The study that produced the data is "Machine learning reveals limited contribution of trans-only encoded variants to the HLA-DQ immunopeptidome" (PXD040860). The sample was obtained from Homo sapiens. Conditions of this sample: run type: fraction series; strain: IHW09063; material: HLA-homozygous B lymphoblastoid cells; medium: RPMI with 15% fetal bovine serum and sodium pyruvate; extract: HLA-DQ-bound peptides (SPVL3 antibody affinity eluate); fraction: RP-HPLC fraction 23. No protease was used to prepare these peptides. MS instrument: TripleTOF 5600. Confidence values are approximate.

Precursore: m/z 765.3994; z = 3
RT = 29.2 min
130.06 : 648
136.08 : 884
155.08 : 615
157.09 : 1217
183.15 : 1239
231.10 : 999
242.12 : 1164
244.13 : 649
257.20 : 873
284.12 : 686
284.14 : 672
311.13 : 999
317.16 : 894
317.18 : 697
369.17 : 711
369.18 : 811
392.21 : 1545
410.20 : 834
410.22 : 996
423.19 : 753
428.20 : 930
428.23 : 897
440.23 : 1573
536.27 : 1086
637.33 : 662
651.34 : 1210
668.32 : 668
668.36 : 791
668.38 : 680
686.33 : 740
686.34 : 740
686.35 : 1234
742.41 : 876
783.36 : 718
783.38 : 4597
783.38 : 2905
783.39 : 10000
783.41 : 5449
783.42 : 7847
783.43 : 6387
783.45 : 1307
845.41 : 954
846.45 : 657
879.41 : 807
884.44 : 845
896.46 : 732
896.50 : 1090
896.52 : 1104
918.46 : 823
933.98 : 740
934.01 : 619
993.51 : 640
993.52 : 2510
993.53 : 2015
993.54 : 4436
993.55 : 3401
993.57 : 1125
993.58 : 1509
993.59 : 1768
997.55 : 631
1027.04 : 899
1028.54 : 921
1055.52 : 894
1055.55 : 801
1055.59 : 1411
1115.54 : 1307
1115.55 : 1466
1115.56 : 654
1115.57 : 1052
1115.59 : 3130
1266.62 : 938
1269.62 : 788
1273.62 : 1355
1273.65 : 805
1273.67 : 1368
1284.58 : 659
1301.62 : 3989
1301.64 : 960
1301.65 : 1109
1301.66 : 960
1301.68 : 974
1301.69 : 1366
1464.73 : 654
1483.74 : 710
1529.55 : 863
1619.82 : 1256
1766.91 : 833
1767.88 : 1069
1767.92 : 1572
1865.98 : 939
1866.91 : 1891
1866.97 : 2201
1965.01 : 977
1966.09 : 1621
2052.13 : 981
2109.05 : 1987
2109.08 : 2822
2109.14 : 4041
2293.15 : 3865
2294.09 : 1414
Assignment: SPGSVVFRNGNWPIPGERIPD, secure
Formula: C103H156N30O30; Calculated monoisotopic mass: 2293.1604 Da; Error: +7.0 ppm; Explained intensity: 27%; Bonds covered: 12 of 20
Interpreted peaks: 231.10 y2 | 686.34 y6 | 783.39 y7 | 392.21 y7++ | 896.50 y8 | 993.54 y9 | 1464.73 y13 | 1767.88 y15 | 884.44 y15++ | 1866.97 y16 | 933.98 y16++ | 1966.09 y17 | 1027.04 y18++ | 1055.55 y19++ | 242.12 b3 | 428.20 b5 | 1115.56 b11 | 1301.64 b12 | 651.34 b12++ | 668.32 y6-H2O | 440.23 y8-NH3++ | 311.13 b4-H2O | 410.20 b5-H2O | 1284.58 b12-NH3 | 157.09 a2 | 1273.65 a12 | 244.13 int. GSV | 284.12 int. PGE